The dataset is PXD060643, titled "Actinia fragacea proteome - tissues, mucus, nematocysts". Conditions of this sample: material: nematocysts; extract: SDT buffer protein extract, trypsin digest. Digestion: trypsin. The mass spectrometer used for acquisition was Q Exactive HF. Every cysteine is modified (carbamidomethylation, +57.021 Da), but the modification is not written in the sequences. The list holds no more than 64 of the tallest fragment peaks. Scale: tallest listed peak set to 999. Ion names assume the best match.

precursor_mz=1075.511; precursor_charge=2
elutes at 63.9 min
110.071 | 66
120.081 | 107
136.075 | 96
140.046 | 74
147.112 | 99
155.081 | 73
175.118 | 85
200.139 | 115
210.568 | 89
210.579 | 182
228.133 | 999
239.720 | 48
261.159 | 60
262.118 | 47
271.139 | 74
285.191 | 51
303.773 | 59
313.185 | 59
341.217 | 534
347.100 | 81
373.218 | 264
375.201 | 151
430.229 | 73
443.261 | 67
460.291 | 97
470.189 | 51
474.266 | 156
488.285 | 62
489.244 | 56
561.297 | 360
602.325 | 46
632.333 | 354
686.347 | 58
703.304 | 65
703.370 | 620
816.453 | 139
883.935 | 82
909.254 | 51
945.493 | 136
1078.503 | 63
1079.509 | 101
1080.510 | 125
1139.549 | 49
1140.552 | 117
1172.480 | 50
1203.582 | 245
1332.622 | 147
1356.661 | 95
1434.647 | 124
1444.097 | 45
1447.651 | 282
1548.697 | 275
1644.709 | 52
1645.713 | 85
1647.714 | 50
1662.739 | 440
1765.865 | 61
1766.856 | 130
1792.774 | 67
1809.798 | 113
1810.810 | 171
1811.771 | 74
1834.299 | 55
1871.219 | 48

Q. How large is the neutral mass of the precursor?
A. In daltons, 2149.007, from (m/z − 1.00728) × 2.

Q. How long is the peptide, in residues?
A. Residues: 19.

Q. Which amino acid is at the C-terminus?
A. That is arginine (R).

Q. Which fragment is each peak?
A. 175.118 y1, 373.218 y3, 474.266 y4, 561.297 y5, 632.333 y6, 816.453 y8, 945.493 y9, 1203.582 y11, 1332.622 y12, 1548.697 y14, 1662.739 y15, 1809.798 y16, 228.133 b2, 341.217 b3, 488.285 b4, 602.325 b5, 703.370 b6, 1447.651 b12, 1645.713 y15-NH3, 1792.774 y16-NH3, 686.347 b6-NH3, 200.139 a2, 460.291 a4, 261.159 internal-LF, 262.118 internal-FN, 375.201 internal-NLF, 489.244 internal-NLFN, 120.081 imm F, 1810.810 y16 M+1

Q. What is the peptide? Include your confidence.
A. INLFNTDEEEEIAASTPTR
Match confidence: 90%

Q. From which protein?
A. Protein OSCP1-like (LOC116303898, A0A6P8IR72, Actinia tenebrosa), residues 318 to 336.

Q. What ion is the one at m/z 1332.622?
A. That peak, m/z 1332.622, is y12: the last 12 residues (EEEEIAASTPTR), charge 1+.

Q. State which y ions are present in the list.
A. y1, y3, y4, y5, y6, y8, y9, y11, y12, y14, y15 and y16.

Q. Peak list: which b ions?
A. b2, b3, b4, b5, b6 and b12.